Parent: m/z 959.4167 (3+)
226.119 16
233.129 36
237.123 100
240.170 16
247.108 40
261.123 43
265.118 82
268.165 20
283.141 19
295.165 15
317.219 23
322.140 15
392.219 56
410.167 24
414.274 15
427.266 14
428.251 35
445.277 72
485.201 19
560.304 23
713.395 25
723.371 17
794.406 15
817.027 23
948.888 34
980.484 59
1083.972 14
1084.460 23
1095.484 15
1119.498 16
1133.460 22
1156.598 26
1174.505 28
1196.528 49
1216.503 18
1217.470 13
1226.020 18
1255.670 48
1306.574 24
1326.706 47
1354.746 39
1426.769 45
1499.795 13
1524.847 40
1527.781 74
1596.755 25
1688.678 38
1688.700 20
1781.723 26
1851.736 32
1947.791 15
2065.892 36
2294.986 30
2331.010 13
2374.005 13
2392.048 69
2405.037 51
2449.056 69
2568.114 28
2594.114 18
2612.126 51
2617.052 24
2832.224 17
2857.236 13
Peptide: YTYGPGATTIYPAAGGSDDWAYDQGIK + a calcium ion in place of two protons (+37.947 Da) (site open)
Confidence in the match: 0.90
Runners-up: none
Organism: Mus musculus; Observed mass: 2875.228 Da
Assigned peaks: 317.219 is y3 +GIK, 445.277 is y4 +Q, 560.304 is y5 +D, 723.371 is y6 +Y, 794.406 is y7 +A, 980.484 is y8 +W, 1133.460 is y9 +D[Cation:Ca], 1688.678 is y16, 1851.736 is y17 +Y, 2065.892 is y19 +TI, 1083.972 is y20^2 +T, 1119.498 is y21^2 +A, 2294.986 is y22 +G, 2392.048 is y23 +P, 1196.528 is y23^2, 2449.056 is y24 +G, 817.027 is y24^3, 2612.126 is y25 +Y, 1306.574 is y25^2, 265.118 is b2 +YT, 485.201 is b4 +YG, 2617.052 is b25, 427.266 is y4-18, 428.251 is y4-17, 1947.791 is y18-17, 2374.005 is y23-18, 2594.114 is y25-18, 247.108 is b2-18, 410.167 is b3-18, 237.123 is a2, 226.119 is PGA internal, 233.129 is YP-28 internal, 261.123 is YP internal, 283.141 is GPGA internal, 322.140 is TYG internal

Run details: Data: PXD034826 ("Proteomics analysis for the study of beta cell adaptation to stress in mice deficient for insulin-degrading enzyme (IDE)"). Biological source: Mus musculus. Sample conditions: strain: NOD; material: pancreatic islets. Proteins were proteolysed with trypsin. These spectra were measured on timsTOF. Where isotope peaks gave a fragment's charge, it was converted to its singly charged m/z.